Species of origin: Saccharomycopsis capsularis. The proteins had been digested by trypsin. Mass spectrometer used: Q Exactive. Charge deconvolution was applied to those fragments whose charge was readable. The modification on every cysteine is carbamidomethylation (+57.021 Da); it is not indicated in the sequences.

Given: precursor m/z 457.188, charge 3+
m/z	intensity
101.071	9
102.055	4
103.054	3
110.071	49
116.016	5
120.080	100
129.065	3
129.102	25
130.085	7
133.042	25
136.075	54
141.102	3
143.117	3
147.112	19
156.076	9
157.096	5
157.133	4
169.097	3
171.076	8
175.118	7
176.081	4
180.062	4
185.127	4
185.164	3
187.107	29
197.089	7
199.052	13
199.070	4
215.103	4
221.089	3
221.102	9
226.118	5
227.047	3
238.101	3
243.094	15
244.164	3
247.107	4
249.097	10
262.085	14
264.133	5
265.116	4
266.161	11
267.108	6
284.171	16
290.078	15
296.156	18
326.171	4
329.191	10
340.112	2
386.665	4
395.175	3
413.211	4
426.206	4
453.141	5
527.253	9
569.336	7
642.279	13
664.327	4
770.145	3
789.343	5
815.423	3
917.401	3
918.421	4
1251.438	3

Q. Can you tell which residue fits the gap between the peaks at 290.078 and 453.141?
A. For a gap of 163.063, the match is tyrosine (Y), with residue mass 163.063.

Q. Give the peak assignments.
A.
147.112: y1
284.171: y2
413.211: y3
527.253: y4
264.133: y4++
642.279: y5
789.343: y6
395.175: y6++
917.401: y8
290.078: b2
453.141: b3
129.102: y1-H2O
130.085: y1-NH3
266.161: y2-H2O
386.665: y6-NH3++
133.042: a1
262.085: a2
101.071: int GA-CO
129.065: int GA
221.089: int YG
249.097: int EH-H2O
267.108: int EH
102.055: immonium E
110.071: immonium H
120.080: immonium F
136.075: immonium Y

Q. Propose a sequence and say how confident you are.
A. CEYGAFDNEHK
Reliability: 99%

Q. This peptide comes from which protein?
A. Phosphotransferase (DASC09_051840, A0AAV5QTM5, Saccharomycopsis crataegensis), residues 267 to 277.

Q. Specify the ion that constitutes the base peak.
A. m/z 120.080, ion immonium F, the immonium ion of phenylalanine.

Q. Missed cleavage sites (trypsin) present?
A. Zero.